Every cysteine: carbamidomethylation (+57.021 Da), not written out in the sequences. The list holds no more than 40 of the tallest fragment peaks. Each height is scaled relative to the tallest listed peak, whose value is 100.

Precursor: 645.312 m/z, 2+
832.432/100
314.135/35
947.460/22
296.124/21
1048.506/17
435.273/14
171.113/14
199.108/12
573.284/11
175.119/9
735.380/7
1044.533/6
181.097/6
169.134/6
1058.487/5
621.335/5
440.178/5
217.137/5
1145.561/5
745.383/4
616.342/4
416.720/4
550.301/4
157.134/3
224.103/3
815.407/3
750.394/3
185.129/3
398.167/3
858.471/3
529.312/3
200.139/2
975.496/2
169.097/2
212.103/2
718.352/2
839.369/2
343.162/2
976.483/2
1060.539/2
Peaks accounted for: 175.12 [y1] | 435.27 [y3] | 550.30 [y4] | 621.34 [y5] | 735.38 [y6] | 832.43 [y7] | 416.72 [y7++] | 947.46 [y8] | 1048.51 [y9] | 1145.56 [y10] | 573.28 [y10++] | 343.16 [b4] | 718.35 [y6-NH3] | 815.41 [y7-NH3] | 224.10 [b3-H2O] | 440.18 [b5-H2O] | 171.11 [int. PT-CO] | 181.10 [int. PT-H2O] | 199.11 [int. PT] | 212.10 [int. PN] | 296.12 [int. PTD-H2O] | 314.14 [int. PTD] | 398.17 [int. DPNA]
Top hit: GSPTDPNADFLR 0.99
Mods: none | Elemental formula: C55H84N16O20 | Calculated monoisotopic mass: 1288.6048 Da | Bonds covered: 9 of 11 | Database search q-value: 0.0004 | Order not fixed by the main ion series: G1-S2, F10-L11

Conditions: The digestion used trypsin. MS/MS acquired on Q Exactive.